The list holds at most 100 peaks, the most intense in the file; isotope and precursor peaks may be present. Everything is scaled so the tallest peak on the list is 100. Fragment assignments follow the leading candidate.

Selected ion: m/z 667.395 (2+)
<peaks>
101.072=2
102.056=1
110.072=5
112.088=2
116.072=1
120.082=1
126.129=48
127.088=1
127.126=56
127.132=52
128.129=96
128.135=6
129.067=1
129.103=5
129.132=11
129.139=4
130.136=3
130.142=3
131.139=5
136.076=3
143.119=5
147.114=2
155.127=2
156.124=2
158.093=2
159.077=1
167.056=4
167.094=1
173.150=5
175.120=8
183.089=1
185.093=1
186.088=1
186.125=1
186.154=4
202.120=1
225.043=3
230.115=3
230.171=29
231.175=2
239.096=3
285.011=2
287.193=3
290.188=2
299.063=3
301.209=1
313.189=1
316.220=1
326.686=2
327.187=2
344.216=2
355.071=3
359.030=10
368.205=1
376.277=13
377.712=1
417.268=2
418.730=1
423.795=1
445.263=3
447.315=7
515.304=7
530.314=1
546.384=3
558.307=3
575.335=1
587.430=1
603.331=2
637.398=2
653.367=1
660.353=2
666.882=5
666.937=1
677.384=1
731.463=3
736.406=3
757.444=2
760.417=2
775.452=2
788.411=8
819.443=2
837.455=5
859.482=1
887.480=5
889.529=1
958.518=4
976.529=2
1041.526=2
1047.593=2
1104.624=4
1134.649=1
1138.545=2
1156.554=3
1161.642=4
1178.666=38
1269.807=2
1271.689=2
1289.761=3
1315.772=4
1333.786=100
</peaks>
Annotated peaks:
mz,ion
1333.786,p
128.129,reporter
127.126,reporter
127.132,reporter
126.129,reporter
230.171,intact tag
376.277,y1
129.132,reporter
788.411,b7
447.315,y2
515.304,y9-H2O^2
128.135,reporter
131.139,reporter
887.480,b8
958.518,b9
129.139,reporter
130.142,reporter
731.463,y5
130.136,reporter
546.384,y3
287.193,b1
445.263,b3
231.175,intact tag+i
101.072,imm(Q)
344.216,b2
603.331,b5
760.417,a7
417.268,a3
1047.593,y9
660.353,b6
575.335,a5
889.529,y7
859.482,a8
316.220,a2
First choice: [TMT6plex]-GGTGTGQVAK[TMT6plex]
How sure: 99%
Explained intensity: 71% | Neutral mass: 1332.775 Da | Cleavage: one end was not made by the enzyme

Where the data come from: Biological source: Cupriavidus necator H16. Sample details: strain: H16; material: cells. Peptides were produced with trypsin as the protease. Which instrument? Q Exactive. Fragment m/z values are singly charged equivalents where a charge could be assigned, and as recorded otherwise.